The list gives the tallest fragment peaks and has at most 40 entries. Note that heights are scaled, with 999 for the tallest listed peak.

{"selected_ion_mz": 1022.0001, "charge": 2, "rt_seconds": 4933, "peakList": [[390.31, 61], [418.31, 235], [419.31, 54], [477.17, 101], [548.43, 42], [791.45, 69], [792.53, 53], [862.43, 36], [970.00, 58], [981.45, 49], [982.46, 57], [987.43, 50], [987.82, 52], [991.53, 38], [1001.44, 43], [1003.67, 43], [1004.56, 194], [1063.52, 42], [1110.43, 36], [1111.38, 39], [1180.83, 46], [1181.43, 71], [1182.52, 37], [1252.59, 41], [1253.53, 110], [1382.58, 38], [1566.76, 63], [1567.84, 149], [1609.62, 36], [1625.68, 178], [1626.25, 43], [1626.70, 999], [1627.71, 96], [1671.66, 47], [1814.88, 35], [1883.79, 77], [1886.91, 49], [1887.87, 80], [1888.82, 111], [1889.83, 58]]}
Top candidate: (tmtpro)-LPFEAAEQNFDAAC(cam)R
Conf.: fairly confident, 90%
Lower-ranked matches: none found
Modifications: a TMTpro tag on the N-terminus and carbamidomethylation on C14; Formula: C83[13C]7H136N22[15N]2O28S; Calculated monoisotopic mass: 2041.9852 Da; Error: +0.2 ppm; Matched intensity: 28%; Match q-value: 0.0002; Protein's organism: Streptomyces formicae; Residues whose order the peaks leave open: P2-E4, Q8-D11, A12-R15
Peak labels: 477.17 y4; 981.45 y8; 1110.43 y9 +E; 1181.43 y10 +A; 1252.59 y11 +A; 1625.68 y14 +PFE; 418.31 b1 +(tmtpro)-L; 791.45 b4 +PFE; 862.43 b5 +A; 1566.76 b11; 390.31 a1; 419.31 b1 isotope; 1182.52 y10 isotope

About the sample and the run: Species: Streptomyces formicae. Proteins were digested with trypsin. Spectra were recorded on Orbitrap Eclipse using CID fragmentation. Fragment tolerance: 0.5 m/z.